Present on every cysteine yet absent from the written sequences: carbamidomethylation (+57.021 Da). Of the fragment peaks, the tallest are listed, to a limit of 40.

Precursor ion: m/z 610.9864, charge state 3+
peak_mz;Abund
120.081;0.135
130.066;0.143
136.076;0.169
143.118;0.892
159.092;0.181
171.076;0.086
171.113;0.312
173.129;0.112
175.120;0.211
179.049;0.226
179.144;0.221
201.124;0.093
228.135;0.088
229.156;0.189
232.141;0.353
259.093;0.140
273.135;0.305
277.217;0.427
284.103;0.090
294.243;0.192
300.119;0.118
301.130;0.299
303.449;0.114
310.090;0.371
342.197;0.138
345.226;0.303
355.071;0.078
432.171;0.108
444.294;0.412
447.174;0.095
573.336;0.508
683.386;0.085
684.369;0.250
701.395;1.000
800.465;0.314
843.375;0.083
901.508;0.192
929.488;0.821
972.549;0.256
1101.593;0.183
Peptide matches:
  AVSTEELEATVQEVLGR: 0.99
Elemental formula: C77H131N21O30
Intensity explained: 58%
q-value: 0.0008
Species: Homo sapiens
Precursor neutral mass: 1829.937 Da
Residues whose order the peaks leave open: A1-V2, S3-L7
Fragment annotation: a2 143.12, b2 171.11, internal-TV-28 173.13, y1 175.12, internal-TV 201.12, internal-VQ 228.14, y2 232.14, internal-EE 259.09, y6-18^2+ 342.20, y3 345.23, y4 444.29, internal-STEE 447.17, y5 573.34, y6-18 683.39, y6-17 684.37, y6 701.40, y7 800.47, y8 901.51, y9 972.55, y10 1101.59

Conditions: The sample was obtained from Homo sapiens. Sputum solubilised with DTT in PBS, centrifuged; RapiGest, iodoacetamide alkylation, trypsin digestion, Evotip C18 desalting; label-free nano-LC-MS/MS on Q Exactive HF, 35 min gradient, data-dependent top-16 HCD, positive mode. Experimental condition: material: sputum. Protease for the digest: trypsin. Recorded on Q Exactive HF.